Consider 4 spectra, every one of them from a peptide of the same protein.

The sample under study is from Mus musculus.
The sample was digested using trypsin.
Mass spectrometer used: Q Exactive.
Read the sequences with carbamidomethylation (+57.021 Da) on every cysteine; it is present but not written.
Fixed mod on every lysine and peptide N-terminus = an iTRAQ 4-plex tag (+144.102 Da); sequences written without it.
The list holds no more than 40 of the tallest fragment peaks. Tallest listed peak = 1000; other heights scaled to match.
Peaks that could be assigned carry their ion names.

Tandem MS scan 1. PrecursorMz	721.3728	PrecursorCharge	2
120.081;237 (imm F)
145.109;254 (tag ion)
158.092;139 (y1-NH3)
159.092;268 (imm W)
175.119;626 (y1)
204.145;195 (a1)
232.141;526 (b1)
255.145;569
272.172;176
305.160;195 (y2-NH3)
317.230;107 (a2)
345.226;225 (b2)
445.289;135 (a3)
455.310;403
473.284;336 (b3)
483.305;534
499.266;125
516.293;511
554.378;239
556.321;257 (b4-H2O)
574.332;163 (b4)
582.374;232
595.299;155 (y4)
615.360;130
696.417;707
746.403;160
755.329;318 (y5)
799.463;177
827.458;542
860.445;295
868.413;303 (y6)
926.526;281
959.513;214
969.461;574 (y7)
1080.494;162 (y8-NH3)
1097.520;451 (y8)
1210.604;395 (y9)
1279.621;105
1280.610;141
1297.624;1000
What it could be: {"SLQTICSWFR": "99%"}

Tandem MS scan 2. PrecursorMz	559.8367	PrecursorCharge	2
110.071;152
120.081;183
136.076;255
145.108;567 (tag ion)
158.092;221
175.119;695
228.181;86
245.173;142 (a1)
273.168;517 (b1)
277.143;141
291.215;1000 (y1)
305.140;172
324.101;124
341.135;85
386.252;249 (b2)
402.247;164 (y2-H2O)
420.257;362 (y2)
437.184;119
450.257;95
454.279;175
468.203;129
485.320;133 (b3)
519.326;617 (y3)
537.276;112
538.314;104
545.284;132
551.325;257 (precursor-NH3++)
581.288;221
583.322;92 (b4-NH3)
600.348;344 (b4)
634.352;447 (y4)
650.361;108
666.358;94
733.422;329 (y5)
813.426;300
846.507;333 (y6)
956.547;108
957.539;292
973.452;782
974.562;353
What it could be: {"QLVDVEK": "99%"}

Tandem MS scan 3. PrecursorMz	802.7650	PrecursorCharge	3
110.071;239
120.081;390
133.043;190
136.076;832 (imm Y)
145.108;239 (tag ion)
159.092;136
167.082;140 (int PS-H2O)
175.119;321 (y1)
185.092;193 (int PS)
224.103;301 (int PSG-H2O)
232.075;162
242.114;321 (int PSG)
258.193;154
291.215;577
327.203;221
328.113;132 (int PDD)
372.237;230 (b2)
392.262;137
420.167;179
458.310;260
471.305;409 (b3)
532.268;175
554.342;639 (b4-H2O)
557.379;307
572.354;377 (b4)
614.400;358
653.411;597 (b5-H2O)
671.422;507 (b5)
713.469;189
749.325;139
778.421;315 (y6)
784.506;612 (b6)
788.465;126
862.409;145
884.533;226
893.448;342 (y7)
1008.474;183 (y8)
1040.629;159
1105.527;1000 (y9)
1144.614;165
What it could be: {"NLVTVLYPSGIPDDQLQAYR": "99%"}

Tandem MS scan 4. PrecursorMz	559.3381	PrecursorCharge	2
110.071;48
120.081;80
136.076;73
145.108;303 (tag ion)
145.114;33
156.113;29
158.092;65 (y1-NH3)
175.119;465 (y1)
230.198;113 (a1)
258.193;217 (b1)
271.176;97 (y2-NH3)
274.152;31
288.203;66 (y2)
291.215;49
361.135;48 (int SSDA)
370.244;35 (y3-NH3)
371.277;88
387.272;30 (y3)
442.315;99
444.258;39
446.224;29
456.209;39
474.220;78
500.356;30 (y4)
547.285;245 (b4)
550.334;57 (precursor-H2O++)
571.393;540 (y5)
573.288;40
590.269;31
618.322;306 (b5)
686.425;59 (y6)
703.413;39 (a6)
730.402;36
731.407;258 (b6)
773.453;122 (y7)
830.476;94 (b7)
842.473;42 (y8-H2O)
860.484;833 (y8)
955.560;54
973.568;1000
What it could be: {"LSSDALVLR": "99%"}

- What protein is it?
  Ufm1-specific protease 2 (Ufsp2, Q99K23).

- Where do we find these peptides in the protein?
  LSSDALVLR (40-48), QLVDVEK (168-174), NLVTVLYPSGIPDDQLQAYR (200-219), SLQTICSWFR (298-307).

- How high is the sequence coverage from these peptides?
  A total of 46 of 461 residues (10%).